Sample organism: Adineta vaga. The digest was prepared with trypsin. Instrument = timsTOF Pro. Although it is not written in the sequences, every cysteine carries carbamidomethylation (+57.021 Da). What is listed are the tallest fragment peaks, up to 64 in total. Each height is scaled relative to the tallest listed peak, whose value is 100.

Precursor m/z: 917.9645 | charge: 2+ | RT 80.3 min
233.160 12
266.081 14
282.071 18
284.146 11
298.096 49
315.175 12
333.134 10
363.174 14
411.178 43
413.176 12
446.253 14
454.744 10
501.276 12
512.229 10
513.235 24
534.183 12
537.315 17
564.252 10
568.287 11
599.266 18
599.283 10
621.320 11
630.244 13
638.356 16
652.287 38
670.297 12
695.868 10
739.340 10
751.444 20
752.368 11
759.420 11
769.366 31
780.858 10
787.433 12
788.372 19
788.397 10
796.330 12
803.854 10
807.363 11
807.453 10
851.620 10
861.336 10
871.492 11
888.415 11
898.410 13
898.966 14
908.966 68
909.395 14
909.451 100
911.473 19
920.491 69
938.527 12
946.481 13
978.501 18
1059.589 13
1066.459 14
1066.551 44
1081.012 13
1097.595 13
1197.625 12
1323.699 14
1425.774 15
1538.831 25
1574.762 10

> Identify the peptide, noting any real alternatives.
CHLTSAVEWLTNYIK
Estimated confidence: 0.99

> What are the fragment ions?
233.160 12 unassigned
266.081 14 unassigned
282.071 18 unassigned
284.146 11 unassigned
298.096 49 b2+
315.175 12 unassigned
333.134 10 unassigned
363.174 14 unassigned
411.178 43 b3+
413.176 12 unassigned
446.253 14 unassigned
454.744 10 unassigned
501.276 12 unassigned
512.229 10 b4+
513.235 24 unassigned
534.183 12 unassigned
537.315 17 unassigned
564.252 10 unassigned
568.287 11 unassigned
599.266 18 b5+
599.283 10 b10++
621.320 11 y5-NH3+
630.244 13 unassigned
638.356 16 y5+
652.287 38 b6-H2O+
670.297 12 b6+
695.868 10 unassigned
739.340 10 unassigned
751.444 20 y6+
752.368 11 unassigned
759.420 11 unassigned
769.366 31 b7+
780.858 10 unassigned
787.433 12 unassigned
788.372 19 b13++
788.397 10 unassigned
796.330 12 unassigned
803.854 10 unassigned
807.363 11 unassigned
807.453 10 unassigned
851.620 10 unassigned
861.336 10 unassigned
871.492 11 unassigned
888.415 11 unassigned
898.410 13 b8+
898.966 14 unassigned
908.966 68 parent-H2O++
909.395 14 unassigned
909.451 100 parent-NH3++
911.473 19 unassigned
920.491 69 y7-NH3+
938.527 12 unassigned
946.481 13 unassigned
978.501 18 unassigned
1059.589 13 unassigned
1066.459 14 b9-H2O+
1066.551 44 y8+
1081.012 13 unassigned
1097.595 13 unassigned
1197.625 12 unassigned
1323.699 14 y11+
1425.774 15 unassigned
1538.831 25 unassigned
1574.762 10 unassigned

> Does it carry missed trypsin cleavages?
No missed sites.

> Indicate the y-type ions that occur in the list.
y5, y6, y8 and y11.

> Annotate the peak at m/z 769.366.
m/z 769.366 is labelled b7+, which refers to the first 7 residues (CHLTSAV), charge 1+.